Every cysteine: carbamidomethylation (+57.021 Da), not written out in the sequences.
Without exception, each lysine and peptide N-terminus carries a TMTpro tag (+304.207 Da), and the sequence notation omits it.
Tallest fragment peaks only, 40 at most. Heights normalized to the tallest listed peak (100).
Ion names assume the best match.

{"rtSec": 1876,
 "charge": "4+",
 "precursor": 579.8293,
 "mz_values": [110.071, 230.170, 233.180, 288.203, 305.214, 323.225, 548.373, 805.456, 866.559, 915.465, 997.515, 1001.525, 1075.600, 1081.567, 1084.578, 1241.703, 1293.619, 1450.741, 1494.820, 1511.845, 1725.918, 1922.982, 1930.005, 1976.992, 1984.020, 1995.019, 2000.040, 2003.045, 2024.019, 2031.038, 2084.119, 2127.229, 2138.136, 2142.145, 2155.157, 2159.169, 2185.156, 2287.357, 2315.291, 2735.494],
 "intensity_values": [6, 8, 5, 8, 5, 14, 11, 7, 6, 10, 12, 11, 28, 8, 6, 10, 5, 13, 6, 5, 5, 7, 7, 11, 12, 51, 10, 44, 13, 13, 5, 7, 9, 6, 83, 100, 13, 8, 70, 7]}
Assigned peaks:
- y2+, 548.373
- y4+, 805.456
- y7+, 1075.600
- y10+, 1450.741
- b2+, 866.559
- b5+, 1241.703
- b8+, 1511.845
- b8-NH3+, 1494.820
- whole tag, 305.214
Best match: EKPYN[Deamidated]GGRPCPK
Chance of being right: 60%
Precursor neutral mass: 2315.288 Da

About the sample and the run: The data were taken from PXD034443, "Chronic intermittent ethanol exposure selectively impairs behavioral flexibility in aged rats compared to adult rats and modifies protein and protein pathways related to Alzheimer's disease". This sample is of Rattus norvegicus origin. Sample details: material: hippocampus; time: aged (70 weeks old at start); tmt mix: ethanol gavage and water gavage rats; fraction: 7. Protease: trypsin. Spectra were acquired on Q Exactive HF.